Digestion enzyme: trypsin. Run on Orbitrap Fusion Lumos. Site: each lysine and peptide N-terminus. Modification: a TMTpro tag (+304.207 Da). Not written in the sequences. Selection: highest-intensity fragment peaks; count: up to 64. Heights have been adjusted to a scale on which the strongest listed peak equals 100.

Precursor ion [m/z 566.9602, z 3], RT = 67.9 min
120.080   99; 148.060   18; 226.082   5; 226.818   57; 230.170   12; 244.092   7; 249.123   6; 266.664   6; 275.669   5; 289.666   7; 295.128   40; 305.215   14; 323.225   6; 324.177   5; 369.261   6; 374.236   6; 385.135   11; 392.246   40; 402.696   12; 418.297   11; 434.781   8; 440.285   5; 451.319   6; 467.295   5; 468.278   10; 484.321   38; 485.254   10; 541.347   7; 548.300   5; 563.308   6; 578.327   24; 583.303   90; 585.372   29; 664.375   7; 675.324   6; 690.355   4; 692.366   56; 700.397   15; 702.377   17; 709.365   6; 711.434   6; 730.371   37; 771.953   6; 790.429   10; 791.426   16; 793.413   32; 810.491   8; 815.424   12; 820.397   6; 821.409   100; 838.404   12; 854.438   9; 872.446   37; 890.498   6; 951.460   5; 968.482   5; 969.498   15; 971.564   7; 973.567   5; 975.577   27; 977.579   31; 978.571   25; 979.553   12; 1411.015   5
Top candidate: YDFPGDDTPIVR
Match confidence: 0.99
Modifications: only the fixed ones
Molecular formula: C71[13C]7H116N16[15N]2O24
Bonds covered: 8 of 11
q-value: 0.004
Precursor neutral mass: 1697.859 Da
Fragment ions: 120.080: Imm-F, 305.215: whole tag, 369.261: y(3)-18, 385.135: internal PGDD, 440.285: a(1), 467.295: y(4)-17, 468.278: b(1), 484.321: y(4), 485.254: y(9)(2+), 583.303: b(2), 585.372: y(5), 700.397: y(6), 702.377: a(3), 730.371: b(3), 815.424: y(7), 854.438: y(8)-18, 872.446: y(8), 969.498: y(9)